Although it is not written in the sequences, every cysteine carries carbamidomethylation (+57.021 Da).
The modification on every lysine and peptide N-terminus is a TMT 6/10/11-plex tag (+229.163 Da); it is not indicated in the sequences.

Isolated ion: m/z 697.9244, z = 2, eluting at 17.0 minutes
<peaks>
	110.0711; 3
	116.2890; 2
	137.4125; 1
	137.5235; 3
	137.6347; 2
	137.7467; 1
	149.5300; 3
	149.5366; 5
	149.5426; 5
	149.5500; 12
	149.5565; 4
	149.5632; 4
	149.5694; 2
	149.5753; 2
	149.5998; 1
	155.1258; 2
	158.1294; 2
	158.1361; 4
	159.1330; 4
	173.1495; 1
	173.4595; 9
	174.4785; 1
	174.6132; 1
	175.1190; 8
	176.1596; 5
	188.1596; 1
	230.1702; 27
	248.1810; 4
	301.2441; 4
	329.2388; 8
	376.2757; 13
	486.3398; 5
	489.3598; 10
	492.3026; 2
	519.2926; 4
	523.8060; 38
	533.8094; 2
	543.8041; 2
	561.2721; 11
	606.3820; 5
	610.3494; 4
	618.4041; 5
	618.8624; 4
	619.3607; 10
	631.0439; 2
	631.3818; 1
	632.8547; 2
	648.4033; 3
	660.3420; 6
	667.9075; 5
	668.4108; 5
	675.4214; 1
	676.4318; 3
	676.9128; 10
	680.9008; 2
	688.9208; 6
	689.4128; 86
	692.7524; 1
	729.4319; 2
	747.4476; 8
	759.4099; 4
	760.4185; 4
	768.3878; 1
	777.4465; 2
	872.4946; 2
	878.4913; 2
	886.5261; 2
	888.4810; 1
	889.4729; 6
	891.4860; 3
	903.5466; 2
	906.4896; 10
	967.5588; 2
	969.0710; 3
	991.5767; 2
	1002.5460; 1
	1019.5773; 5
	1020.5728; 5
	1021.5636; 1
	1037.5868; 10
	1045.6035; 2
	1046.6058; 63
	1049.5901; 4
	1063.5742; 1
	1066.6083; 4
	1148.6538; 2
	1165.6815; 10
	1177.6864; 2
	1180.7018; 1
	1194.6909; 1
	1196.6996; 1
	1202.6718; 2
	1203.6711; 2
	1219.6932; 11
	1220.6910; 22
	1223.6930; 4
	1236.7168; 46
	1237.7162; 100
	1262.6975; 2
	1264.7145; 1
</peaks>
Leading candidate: VYREELK
How sure: 99%
Mods: only the fixed ones; Monoisotopic mass: 1393.8335 Da; Error: +0.5 ppm; Cleavages seen: 6 of 6; From protein: Annexin A1 (ANXA1, P04083); Species: Homo sapiens; Measured neutral mass: 1393.834 Da
Peak annotations:
| m/z | ion |
|---|---|
| 230.1702 | intact tag |
| 301.2441 | a1 |
| 329.2388 | b1 |
| 376.2757 | y1 |
| 489.3598 | y2 |
| 492.3026 | b2 |
| 533.8094 | y6++ |
| 618.4041 | y3 |
| 631.3818 | b3-NH3 |
| 648.4033 | b3 |
| 688.9208 | precursor-H2O++ |
| 689.4128 | precursor-NH3++ |
| 729.4319 | y4-H2O |
| 747.4476 | y4 |
| 760.4185 | b4-NH3 |
| 777.4465 | b4 |
| 878.4913 | a5 |
| 886.5261 | y5-NH3 |
| 888.4810 | b5-H2O |
| 903.5466 | y5 |
| 906.4896 | b5 |
| 991.5767 | a6 |
| 1002.5460 | b6-NH3 |
| 1019.5773 | b6 |
| 1020.5728 | b6 isotope |
| 1049.5901 | y6-NH3 |
| 1066.6083 | y6 |

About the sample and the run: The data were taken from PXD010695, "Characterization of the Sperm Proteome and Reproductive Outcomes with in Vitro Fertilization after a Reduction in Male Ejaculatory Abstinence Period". organism=Homo sapiens. Conditions of this sample: material: sperm from semen; clinical group: normal. Digested with trypsin. Acquired on Orbitrap Fusion with HCD.